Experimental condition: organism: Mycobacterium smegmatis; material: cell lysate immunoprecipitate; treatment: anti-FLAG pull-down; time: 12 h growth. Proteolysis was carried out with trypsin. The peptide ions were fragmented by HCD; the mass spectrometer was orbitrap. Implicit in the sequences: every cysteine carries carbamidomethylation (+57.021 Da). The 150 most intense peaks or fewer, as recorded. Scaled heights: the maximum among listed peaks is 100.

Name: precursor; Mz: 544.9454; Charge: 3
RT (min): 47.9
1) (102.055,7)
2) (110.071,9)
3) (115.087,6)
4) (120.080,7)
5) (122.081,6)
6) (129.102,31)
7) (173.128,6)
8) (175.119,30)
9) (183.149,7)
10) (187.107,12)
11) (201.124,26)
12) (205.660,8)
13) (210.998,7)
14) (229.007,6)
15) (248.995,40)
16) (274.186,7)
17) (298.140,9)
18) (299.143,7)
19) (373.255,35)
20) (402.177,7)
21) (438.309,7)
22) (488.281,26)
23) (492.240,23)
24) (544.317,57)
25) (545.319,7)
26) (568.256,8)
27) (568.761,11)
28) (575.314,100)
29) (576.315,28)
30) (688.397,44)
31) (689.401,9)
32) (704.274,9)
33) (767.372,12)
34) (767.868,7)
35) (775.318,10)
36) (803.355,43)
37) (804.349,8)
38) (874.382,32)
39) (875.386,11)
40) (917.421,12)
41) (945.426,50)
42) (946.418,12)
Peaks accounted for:
175.119: y1
274.186: y2
373.255: y3
488.281: y4
575.314: y5
688.397: y6
767.372: y14^2+
187.107: b2
803.355: b7
402.177: b7^2+
874.382: b8
945.426: b9
298.140: b3-H2O
173.128: int. LS-CO
201.124: int. LS
102.055: imm(E)
576.315: y5 13C
689.401: y6 13C
767.868: y14^2+ 13C
875.386: b8 13C
Likeliest peptide: VSERDTDAALSDVVR
Match confidence: high, 99%
Not ruled out: -
Modified residues: none
Cleavages seen: 10 of 14
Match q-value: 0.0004
Observed mass: 1631.814 Da
Order not shown by the fragments: E3-D7